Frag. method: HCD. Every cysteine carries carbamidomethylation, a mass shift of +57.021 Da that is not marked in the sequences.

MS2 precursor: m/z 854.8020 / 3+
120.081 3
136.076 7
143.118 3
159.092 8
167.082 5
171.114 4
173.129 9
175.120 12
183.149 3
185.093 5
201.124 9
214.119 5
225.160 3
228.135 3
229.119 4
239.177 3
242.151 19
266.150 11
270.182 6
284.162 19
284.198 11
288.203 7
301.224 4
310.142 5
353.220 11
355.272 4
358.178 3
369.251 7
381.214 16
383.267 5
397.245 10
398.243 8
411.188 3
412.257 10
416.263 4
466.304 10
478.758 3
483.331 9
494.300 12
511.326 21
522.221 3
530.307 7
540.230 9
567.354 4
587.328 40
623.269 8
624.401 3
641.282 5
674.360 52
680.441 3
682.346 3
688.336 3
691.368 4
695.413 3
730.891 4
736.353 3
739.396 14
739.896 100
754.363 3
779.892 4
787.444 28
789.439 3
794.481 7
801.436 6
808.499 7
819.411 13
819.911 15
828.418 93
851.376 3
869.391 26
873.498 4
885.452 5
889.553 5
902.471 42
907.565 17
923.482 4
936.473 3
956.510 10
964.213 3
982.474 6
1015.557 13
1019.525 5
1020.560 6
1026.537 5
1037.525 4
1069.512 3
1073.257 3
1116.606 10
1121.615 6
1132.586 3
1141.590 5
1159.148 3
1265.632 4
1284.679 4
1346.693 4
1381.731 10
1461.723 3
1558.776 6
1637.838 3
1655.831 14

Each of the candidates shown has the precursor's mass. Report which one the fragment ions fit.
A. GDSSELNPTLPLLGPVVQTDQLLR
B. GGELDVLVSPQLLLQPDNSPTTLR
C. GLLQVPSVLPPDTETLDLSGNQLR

It's C: GLLQVPSVLPPDTETLDLSGNQLR.

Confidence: 99%
Peak labels: y1 = 175.120, y2 = 288.203, y3 = 416.263, y4 = 530.307, y5 = 587.328, y6 = 674.360, y7 = 787.444, y8 = 902.471, y9 = 1015.557, y10 = 1116.606, y12 = 1346.693, y13 = 1461.723, y14 = 1558.776, y14^2 = 779.892, y15 = 1655.831, y15^2 = 828.418, y19^2 = 1026.537, b2 = 171.114, b3 = 284.198, b4 = 412.257, b5 = 511.326, b7 = 695.413, b8 = 794.481, b9 = 907.565, y8-NH3 = 885.452, y15-H2O^2 = 819.411, y15-NH3^2 = 819.911, b5-NH3 = 494.300, b9-H2O = 889.553, a2 = 143.118, a5 = 483.331, int PS-H2O = 167.082, int LS-CO = 173.129, int PS = 185.093, int LS = 201.124, int QV = 228.135, int LD = 229.119, int LQ = 242.151, int VPS-H2O = 266.150, int VPS = 284.162, int PPD = 310.142, int PSVL = 397.245, int PPDT = 411.188, int PPDTE = 540.230, int PPDTET = 641.282